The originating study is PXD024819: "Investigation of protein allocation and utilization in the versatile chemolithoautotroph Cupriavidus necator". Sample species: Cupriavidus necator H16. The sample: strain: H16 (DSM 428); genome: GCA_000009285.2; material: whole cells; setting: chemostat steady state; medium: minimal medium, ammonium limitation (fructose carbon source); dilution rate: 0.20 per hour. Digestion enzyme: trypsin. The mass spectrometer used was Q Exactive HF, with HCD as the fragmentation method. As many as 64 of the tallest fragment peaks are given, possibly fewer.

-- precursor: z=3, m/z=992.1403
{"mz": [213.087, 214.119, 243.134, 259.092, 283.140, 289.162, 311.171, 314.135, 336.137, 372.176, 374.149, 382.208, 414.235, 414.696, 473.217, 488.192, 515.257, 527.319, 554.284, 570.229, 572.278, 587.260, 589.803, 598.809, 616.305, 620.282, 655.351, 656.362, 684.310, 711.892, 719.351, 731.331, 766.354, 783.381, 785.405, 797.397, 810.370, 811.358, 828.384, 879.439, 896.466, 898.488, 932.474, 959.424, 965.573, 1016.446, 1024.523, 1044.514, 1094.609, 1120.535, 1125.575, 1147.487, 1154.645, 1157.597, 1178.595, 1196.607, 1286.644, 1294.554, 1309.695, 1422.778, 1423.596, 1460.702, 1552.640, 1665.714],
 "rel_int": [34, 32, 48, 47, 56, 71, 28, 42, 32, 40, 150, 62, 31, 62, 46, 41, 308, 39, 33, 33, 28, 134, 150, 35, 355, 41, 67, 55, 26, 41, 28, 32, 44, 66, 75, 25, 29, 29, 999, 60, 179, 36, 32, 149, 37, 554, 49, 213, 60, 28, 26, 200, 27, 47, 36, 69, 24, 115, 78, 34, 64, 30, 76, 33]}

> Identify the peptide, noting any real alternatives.
1. VNC[Carbamidomethyl]VNPVIGATALLEEFMGMPDTPENR	0.99

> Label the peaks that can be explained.
828.384 y(7); 1016.446 y(9); 616.305 y(5); 515.257 y(4); 1147.487 y(10); 896.466 b(8); 374.149 b(3); 959.424 y(8); 587.260 b(5); 1294.554 y(11); 1309.695 b(13); 1552.640 y(13); 289.162 y(2); 1196.607 b(12); 783.381 b(7); 1423.596 y(12); 414.696 y(7)++; 879.439 b(8)-NH3; 1024.523 b(10); 243.134 int. LE; 259.092 int. EE; 473.217 b(4); 766.354 b(7)-NH3; 314.135 int. PDT; 488.192 int. NC[Carbamidomethyl]VN; 372.176 int. LEE; 1178.595 b(12)-H2O; 213.087 int. PD; 1422.778 b(14); 1665.714 y(14); 570.229 b(5)-NH3; 731.331 y(6); 214.119 b(2); 336.137 int. FMG; 811.358 y(7)-NH3; 810.370 y(7)-H2O; 311.171 int. VNP; 684.310 b(6); 1125.575 b(11)

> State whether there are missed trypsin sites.
It has none.

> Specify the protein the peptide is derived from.
SDR family oxidoreductase (H16_A0743, Q0KDN0), residues 180 to 206.